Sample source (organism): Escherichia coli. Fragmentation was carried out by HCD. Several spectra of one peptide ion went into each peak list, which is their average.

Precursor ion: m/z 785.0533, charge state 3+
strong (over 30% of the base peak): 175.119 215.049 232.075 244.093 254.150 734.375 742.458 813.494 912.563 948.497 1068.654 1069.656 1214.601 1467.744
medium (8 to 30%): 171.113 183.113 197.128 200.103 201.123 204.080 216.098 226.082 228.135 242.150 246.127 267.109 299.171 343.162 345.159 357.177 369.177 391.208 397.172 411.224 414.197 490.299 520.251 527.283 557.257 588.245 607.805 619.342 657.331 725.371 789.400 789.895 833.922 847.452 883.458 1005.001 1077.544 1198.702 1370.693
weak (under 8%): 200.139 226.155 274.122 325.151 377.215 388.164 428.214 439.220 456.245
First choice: AC(cam)LNEVAQPGVHETLDELTTR
Match probability: 99%
Mods: carbamidomethylation on C2 | Molecular formula: C98H161N29O36S | Monoisotopic mass: 2352.1380 Da | Species: Escherichia coli | Stretches of unproven order: A1-C2, N4-E5, A7-Q8, G10-V11
Assigned peaks: 171.11 is internal VA, 175.12 is y1, 200.10 is internal AQ, 200.14 is internal LN-28, 204.08 is a2, 216.10 is internal NE-28, 226.08 is internal NE-18, 228.14 is internal LN, 232.08 is b2, 244.09 is internal NE, 246.13 is internal C(cam)L-28, 254.15 is internal PGV, 267.11 is internal HE, 274.12 is internal C(cam)L, 299.17 is internal VAQ, 325.15 is internal NEV-18, 343.16 is internal NEV, 345.16 is b3, 357.18 is internal LNE, 377.22 is y3, 388.16 is internal C(cam)LN, 391.21 is internal PGVH, 414.20 is internal NEVA, 428.21 is internal EVAQ, 456.25 is internal LNEV, 490.30 is y4, 520.25 is internal PGVHE, 588.25 is b5, 607.81 is y10(2+), 619.34 is y5, 725.37 is y13-18(2+), 734.38 is y6, 789.40 is y14-18(2+), 789.90 is y14-17(2+), 833.92 is y15(2+), 847.45 is y7, 883.46 is y16(2+), 948.50 is y8, 1005.00 is y18(2+), 1077.54 is y9, 1214.60 is y10, 1370.69 is y12, 1467.74 is y13